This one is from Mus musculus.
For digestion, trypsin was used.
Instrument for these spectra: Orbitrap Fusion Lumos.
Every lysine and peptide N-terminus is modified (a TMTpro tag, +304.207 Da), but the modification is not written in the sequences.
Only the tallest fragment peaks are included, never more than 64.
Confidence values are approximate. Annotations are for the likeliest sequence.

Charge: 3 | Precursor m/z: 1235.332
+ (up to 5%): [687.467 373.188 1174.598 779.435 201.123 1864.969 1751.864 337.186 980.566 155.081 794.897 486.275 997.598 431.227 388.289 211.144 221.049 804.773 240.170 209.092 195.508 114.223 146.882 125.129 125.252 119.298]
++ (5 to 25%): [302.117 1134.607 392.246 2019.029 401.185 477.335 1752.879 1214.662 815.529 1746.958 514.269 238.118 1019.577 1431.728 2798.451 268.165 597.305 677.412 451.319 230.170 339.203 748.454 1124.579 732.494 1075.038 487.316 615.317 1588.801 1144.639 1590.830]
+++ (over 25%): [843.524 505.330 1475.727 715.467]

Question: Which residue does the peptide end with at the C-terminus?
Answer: The residue is lysine (K).

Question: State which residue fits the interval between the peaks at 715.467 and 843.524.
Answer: They sit 128.057 apart, and that matches glutamine (Q) (residue mass 128.059).

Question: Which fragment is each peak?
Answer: 155.081 is int PG; 201.123 is int TV; 211.144 is int LP; 268.165 is int PGI; 302.117 is int PGM[+15.9949]; 339.203 is int PLQ; 392.246 is b1; 401.185 is int PGM[+15.9949]V; 431.227 is int PGIY; 451.319 is y1; 477.335 is a2; 487.316 is b2-H2O; 505.330 is b2; 514.269 is int PGM[+15.9949]VI; 615.317 is int PGM[+15.9949]VIT; 677.412 is y3; 687.467 is a4; 715.467 is b4; 748.454 is y4; 815.529 is a5; 843.524 is b5; 980.566 is b7-NH3; 997.598 is b7; 1019.577 is y6; 1134.607 is y7; 1144.639 is b8; 1174.598 is y18 2+; 1475.727 is y10; 1588.801 is y11; 1751.864 is y12; 1864.969 is y13; 2019.029 is y15

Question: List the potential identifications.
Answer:
* SLPLQPGM[+15.9949]VITVEPGIYIPEDDRDAPEK: firm, 99%